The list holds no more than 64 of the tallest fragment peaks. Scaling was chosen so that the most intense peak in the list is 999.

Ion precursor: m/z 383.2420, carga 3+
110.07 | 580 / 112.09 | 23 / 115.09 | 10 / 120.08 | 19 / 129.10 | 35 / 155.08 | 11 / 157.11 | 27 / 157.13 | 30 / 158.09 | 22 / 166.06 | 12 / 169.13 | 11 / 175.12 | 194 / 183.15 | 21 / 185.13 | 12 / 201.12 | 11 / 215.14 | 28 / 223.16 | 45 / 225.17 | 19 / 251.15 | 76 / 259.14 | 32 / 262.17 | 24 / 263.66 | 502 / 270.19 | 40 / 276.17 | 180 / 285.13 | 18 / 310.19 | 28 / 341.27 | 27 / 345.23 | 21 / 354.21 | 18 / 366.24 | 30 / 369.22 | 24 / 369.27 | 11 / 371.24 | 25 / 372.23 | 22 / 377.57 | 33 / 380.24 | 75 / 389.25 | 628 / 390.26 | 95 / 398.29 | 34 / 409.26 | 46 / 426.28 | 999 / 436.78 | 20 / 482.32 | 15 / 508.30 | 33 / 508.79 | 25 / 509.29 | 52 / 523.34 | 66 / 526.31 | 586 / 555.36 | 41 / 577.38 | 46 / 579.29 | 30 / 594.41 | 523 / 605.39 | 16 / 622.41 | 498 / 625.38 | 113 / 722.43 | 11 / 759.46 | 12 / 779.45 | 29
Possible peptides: {"RLVGPVHLTR": "99%"}
Chemical formula: C51H90N18O12 | Monoisotopic mass: 1146.6986 Da | Residues whose order the peaks leave open: R1-L2
Peak labels: 110.07 (immonium H), 112.09 (immonium R-NH3), 155.08 (int(GP)), 157.11 (y1-H2O), 158.09 (y1-NH3), 175.12 (y1), 215.14 (int(LT)), 223.16 (int(HL-CO)), 251.15 (int(HL)), 259.14 (y2-NH3), 262.17 (b5^2), 263.66 (y4^2), 270.19 (b2), 276.17 (y2), 341.27 (a3), 369.27 (b3), 371.24 (y3-H2O), 372.23 (y3-NH3), 377.57 (p-NH3^3), 380.24 (b7^2), 389.25 (y3), 398.29 (a4), 409.26 (b4-NH3), 426.28 (b4), 436.78 (b8^2), 508.30 (y4-H2O), 509.29 (y4-NH3), 523.34 (b5), 526.31 (y4), 594.41 (a6), 622.41 (b6), 625.38 (y5), 722.43 (y6), 759.46 (b7), 779.45 (y7)

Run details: Sample origin: Homo sapiens. Dissociation method: HCD.